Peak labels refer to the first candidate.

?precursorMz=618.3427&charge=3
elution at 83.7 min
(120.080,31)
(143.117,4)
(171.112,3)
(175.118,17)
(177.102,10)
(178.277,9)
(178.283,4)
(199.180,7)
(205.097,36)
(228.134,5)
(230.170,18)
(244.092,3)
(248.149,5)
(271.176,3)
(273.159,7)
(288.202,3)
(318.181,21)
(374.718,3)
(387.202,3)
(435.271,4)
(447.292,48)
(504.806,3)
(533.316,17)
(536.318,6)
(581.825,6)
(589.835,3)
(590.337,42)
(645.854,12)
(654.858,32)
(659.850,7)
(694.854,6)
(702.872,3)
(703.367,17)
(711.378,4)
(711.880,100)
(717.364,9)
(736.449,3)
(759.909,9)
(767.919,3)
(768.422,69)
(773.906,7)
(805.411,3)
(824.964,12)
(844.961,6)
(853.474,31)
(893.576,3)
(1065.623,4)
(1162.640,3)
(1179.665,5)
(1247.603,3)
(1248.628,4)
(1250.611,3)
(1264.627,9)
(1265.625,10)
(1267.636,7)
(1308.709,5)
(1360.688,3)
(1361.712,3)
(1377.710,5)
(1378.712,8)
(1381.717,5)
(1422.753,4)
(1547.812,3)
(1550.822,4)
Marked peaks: immonium F 120.080, internal GL-CO 143.117, internal GL 171.112, y1 175.118, a2 177.102, b2 205.097, internal LN 228.134, tag ion 230.170, internal NE 244.092, y2-NH3 271.176, y2 288.202, b3 318.181, y3 435.271, y5++ 447.292, y6++ 504.806, y7++ 533.316, y4 536.318, y8-NH3++ 581.825, y8++ 590.337, y9-H2O++ 645.854, y9++ 654.858, y10-H2O++ 702.872, y10-NH3++ 703.367, y10++ 711.880, y11-NH3++ 759.909, y11++ 768.422, y12++ 824.964, y13-NH3++ 844.961, y13++ 853.474, y5 893.576, y7 1065.623, y8-NH3 1162.640, y8 1179.665, y9 1308.709, y10 1422.753, b12-H2O 1547.812
Proposed sequence: FGLLNENGDK[TMT6plex]TFLR
Conf.: firm
Not ruled out: n/a
Molecular formula: C81[13C]4H134N21[15N]O24
Monoisotopic mass: 1852.0046 Da
Error: +0.9 ppm
Intensity explained: 80%
Precursor neutral mass: 1852.006 Da
Residues whose order the peaks leave open: none

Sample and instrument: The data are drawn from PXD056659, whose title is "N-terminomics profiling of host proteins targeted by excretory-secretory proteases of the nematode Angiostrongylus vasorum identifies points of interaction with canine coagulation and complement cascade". Organisms in this study: Canis lupus familiaris and Angiostrongylus vasorum. Sample details: material: serum; health: healthy; tmt channels: Angiostrongylus vasorum ESP-treated and PBS control, 5 dogs each; extract: post-polymer N-terminal peptides (TAILS). The peptides come from proteins digested with trypsin. Spectra were acquired by HCD fragmentation; the instrument was Orbitrap Fusion Lumos.